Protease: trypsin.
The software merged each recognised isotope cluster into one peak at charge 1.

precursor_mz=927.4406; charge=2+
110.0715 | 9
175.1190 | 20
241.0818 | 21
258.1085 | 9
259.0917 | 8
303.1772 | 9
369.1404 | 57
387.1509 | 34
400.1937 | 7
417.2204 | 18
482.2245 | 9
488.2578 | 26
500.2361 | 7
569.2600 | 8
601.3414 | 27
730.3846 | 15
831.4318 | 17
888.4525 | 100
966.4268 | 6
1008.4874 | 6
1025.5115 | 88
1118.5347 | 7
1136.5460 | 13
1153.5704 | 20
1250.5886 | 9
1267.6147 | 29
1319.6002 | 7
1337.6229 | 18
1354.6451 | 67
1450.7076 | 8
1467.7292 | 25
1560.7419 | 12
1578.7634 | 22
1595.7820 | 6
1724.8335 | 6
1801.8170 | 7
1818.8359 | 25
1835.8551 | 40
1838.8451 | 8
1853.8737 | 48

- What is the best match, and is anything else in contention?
  EEQLSNQHGTELANQR (very high, 99%)

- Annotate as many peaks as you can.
    110.0715 H immonium
  175.1190 y1
  241.0818 b2-H2O
  258.1085 EQ internal
  259.0917 b2
  303.1772 y2
  369.1404 b3-H2O
  387.1509 b3
  400.1937 y3-NH3
  417.2204 y3
  482.2245 b4-H2O
  488.2578 y4
  500.2361 b4
  569.2600 b5-H2O
  601.3414 y5
  730.3846 y6
  831.4318 y7
  888.4525 y8
  966.4268 b8
  1008.4874 y9-NH3
  1025.5115 y9
  1136.5460 y10-NH3
  1153.5704 y10
  1250.5886 y11-NH3
  1267.6147 y11
  1337.6229 y12-NH3
  1354.6451 y12
  1450.7076 y13-NH3
  1467.7292 y13
  1578.7634 y14-NH3
  1595.7820 y14
  1724.8335 y15
  1853.8737 precursor